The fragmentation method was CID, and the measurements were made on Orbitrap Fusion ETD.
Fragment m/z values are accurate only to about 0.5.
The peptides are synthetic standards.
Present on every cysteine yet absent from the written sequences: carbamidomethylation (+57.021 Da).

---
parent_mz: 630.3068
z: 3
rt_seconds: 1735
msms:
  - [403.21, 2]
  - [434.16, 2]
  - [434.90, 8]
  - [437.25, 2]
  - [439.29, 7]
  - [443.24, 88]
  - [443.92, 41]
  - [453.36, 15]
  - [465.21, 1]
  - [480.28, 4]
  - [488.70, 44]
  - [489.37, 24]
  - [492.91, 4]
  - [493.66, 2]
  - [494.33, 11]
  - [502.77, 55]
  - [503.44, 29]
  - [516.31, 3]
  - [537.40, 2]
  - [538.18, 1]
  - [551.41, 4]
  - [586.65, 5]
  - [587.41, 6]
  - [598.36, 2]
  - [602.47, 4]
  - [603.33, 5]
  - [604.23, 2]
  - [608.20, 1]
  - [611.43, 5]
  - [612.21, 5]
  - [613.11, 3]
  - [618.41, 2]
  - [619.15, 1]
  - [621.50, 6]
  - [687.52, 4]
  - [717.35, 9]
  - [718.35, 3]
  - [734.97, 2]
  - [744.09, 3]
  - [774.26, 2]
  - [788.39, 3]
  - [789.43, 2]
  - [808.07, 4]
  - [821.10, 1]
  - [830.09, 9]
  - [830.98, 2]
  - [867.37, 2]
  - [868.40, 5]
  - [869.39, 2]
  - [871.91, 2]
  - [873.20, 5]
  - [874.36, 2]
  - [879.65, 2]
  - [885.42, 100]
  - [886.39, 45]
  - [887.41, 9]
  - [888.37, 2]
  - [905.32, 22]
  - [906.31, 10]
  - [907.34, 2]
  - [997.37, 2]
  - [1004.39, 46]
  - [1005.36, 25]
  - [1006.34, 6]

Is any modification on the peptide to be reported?
No, none.

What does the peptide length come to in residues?
A total of 16 residues.

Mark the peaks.
* 403.21 = y3 +QQK
* 516.31 = y4 +L
* 603.33 = y5 +S
* 717.35 = y6 +N
* 788.39 = y7 +A
* 885.42 = y8 +P
* 443.24 = y8^2+
* 492.91 = y9^2+ +V
* 830.09 = y14^2+
* 905.32 = b7
* 453.36 = b7^2+
* 1004.39 = b8 +V
* 502.77 = b8^2+
* 551.41 = b9^2+ +P
* 808.07 = b14^2+
* 871.91 = b15^2+ +Q
* 604.23 = y5 isotope
* 718.35 = y6 isotope
* 789.43 = y7 isotope
* 886.39 = y8 isotope
* 906.31 = b7 isotope
* 1005.36 = b8 isotope

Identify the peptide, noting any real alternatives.
MVEMHNYVPANSLQQK, probability 99%

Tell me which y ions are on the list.
y3, y4, y5, y6, y7, y8, y9 and y14.

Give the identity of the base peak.
The m/z 885.42 peak is y8, meaning the last 8 residues (PANSLQQK), charge 1+.

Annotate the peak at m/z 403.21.
m/z: 403.21 | Ion: y3 | Description: the last 3 residues (QQK), charge 1+